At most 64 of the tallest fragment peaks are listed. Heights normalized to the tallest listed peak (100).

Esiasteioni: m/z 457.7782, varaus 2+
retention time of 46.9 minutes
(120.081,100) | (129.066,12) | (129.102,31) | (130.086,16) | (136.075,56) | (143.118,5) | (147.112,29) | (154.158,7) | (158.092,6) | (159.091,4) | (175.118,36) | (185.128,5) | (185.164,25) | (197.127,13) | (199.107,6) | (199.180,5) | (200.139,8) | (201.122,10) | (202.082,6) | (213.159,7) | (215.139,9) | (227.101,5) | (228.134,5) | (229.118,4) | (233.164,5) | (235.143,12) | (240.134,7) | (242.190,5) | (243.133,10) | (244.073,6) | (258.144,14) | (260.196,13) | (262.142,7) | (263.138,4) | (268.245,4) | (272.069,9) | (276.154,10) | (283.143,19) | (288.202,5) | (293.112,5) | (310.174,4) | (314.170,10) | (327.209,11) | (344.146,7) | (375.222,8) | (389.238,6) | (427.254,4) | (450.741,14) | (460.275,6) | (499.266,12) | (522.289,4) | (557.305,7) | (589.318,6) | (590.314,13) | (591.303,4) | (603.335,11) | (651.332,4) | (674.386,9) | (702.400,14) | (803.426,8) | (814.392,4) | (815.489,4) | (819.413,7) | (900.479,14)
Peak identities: 147.11 is y1, 276.15 is y2, 389.24 is y3, 460.28 is y4, 589.32 is y5, 702.40 is y6, 815.49 is y7, 213.16 is b2, 129.10 is y1-H2O, 130.09 is y1-NH3, 258.14 is y2-H2O, 185.16 is a2
Candidates, best first:
#1 VLLEAIEK (99%)
Chemical formula: C42H75N9O13
Mass error: -7.2 ppm
Bonds covered: 7 of 7
Protein: Pre-mRNA-processing factor 39 (Prpf39, Q8K2Z2)
Residues: 513-520
Taxon: Mus musculus
Residues the ladder does not order: none

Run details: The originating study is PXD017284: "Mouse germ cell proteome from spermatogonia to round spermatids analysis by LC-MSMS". The biological source of the sample is Mus musculus. Sample details: material: male germ cells; fraction: fraction 1. Proteolysis was carried out with trypsin. Acquisition: HCD on Q Exactive HF.